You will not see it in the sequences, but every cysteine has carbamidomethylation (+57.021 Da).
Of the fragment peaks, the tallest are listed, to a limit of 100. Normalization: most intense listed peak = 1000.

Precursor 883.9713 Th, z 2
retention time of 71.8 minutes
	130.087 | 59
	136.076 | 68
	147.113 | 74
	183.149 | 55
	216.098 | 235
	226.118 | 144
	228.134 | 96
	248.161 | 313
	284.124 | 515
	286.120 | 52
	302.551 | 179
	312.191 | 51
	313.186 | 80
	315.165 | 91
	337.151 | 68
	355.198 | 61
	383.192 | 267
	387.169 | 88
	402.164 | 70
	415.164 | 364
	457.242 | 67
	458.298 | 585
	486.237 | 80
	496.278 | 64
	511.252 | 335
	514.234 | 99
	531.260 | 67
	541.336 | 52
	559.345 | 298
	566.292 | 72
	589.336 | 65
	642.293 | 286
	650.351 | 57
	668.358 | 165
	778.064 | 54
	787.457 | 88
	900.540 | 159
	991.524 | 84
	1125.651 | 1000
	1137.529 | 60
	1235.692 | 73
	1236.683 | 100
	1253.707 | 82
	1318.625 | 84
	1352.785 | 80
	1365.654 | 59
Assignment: MPGEVQPQLEVTPITK
ID confidence: near certain
Mods: none
Monoisotopic mass: 1765.9284 Da
Matched intensity: 77%
Backbone bonds with an ion: 10 of 15
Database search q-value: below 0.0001
From protein: Uncharacterized protein (KK1_017343, A0A151T6W3)
Order not fixed by the main ion series: M1-G3, P7-Q8, E10-V11, P13-I14
Assigned peaks:
* 1125.651 = y10
* 458.298 = y4
* 284.124 = internal PGE
* 415.164 = b4
* 511.252 = internal PGEVQ
* 248.161 = y2
* 559.345 = y5
* 642.293 = b6
* 383.192 = internal PGEV
* 668.358 = internal PQLEVT
* 900.540 = y8
* 226.118 = internal QP
* 1236.683 = y11-NH3
* 514.234 = b5
* 228.134 = internal VQ
* 787.457 = y7
* 387.169 = a4
* 1253.707 = y11
* 1352.785 = y12
* 486.237 = a5
* 147.113 = y1
* 1235.692 = y11-H2O
* 130.087 = y1-NH3
* 541.336 = y5-H2O
* 286.120 = b3
* 312.191 = internal TPI

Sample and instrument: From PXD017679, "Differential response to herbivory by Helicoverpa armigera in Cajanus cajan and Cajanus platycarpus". The sample comes from Cajanus cajan. Sample conditions: material: leaf. Proteolysis: trypsin. Spectra from Q Exactive HF.